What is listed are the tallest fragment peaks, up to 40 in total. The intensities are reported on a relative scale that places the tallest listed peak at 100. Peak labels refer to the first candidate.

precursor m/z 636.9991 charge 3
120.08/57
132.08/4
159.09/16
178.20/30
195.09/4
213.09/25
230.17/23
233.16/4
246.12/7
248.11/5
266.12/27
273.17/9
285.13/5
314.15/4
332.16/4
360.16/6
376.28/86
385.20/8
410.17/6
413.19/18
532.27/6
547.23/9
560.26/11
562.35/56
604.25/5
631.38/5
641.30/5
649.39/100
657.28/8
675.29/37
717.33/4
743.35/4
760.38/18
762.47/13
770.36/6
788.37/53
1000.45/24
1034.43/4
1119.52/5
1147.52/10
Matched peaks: imm(F) = 120.08; imm(W) = 159.09; internal GH = 195.09; internal PD = 213.09; tag ion = 230.17; b3-H2O = 248.11; b3 = 266.12; y2-NH3(2+) = 273.17; internal HF = 285.13; internal PDF = 360.16; y1 = 376.28; a4 = 385.20; internal FFD = 410.17; b4 = 413.19; a5 = 532.27; internal HFFD = 547.23; b5 = 560.26; y2 = 562.35; y3-H2O = 631.38; y3 = 649.39; b6-H2O = 657.28; b6 = 675.29; a7 = 760.38; y4 = 762.47; b7-H2O = 770.36; b7 = 788.37; b9 = 1000.45; a10 = 1119.52; b10 = 1147.52
Proposed sequence: AGHFFDLPDFLSWK[TMT6plex]
Assignment confidence: 99%
Mods: a TMT 6/10/11-plex tag on K14; Calculated monoisotopic mass: 1907.9773 Da; Error: -1.0 ppm; Protein match: FGGY carbohydrate kinase domain-containing protein (Fggy, A2AJL3); Position in protein: 166-179; Measured neutral mass: 1907.975 Da; Stretches of unproven order: A1-H3, P8-D9

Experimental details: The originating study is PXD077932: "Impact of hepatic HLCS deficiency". Species: Mus musculus. For digestion, trypsin was used. Peptides were fragmented with HCD and the spectra were recorded on Orbitrap Fusion Lumos.